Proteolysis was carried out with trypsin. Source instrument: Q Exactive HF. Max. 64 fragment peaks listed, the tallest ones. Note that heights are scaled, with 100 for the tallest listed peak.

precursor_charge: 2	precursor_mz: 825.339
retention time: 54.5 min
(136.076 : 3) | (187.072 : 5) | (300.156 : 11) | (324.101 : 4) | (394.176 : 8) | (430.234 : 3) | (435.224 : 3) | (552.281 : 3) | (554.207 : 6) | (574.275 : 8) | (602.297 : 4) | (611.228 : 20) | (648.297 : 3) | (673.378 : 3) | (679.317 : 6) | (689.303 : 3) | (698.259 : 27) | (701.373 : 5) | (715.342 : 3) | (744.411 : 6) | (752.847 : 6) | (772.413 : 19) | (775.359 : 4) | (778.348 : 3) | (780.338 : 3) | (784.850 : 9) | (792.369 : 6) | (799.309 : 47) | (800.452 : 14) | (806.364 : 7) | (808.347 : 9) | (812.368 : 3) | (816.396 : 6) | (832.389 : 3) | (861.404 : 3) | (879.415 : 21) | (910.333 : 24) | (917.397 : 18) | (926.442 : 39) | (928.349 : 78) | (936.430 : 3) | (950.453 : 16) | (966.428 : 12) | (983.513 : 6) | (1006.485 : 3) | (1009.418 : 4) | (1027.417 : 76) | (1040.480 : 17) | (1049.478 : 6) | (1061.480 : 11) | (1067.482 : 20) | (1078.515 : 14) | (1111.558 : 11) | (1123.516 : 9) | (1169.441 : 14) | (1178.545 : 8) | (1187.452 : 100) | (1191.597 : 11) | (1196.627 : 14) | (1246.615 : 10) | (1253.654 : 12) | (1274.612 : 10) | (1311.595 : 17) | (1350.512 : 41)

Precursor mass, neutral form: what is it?
First m/z − 1.00728, then × 2: 1648.663 Da.

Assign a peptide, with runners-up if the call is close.
- GELYC(+57.02)VETSGC(+57.02)C(+57.02)SK: 99%

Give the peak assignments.
394.176 = y3, 554.207 = y4, 611.228 = y5, 698.259 = y6, 799.309 = y7, 928.349 = y8, 1027.417 = y9, 1187.452 = y10, 1350.512 = y11, 187.072 = b2, 300.156 = b3, 910.333 = y8-18, 1009.418 = y9-18, 1169.441 = y10-18, 324.101 = internal YC(+57.02), 136.076 = imm Y

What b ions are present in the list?
b2 and b3.

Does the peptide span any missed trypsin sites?
None.

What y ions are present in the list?
y3, y4, y5, y6, y7, y8, y9, y10 and y11.

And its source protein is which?
Proteasome subunit alpha type (TGRH88_056120, A0A7J6JZ99, Toxoplasma gondii), residues 156 to 169.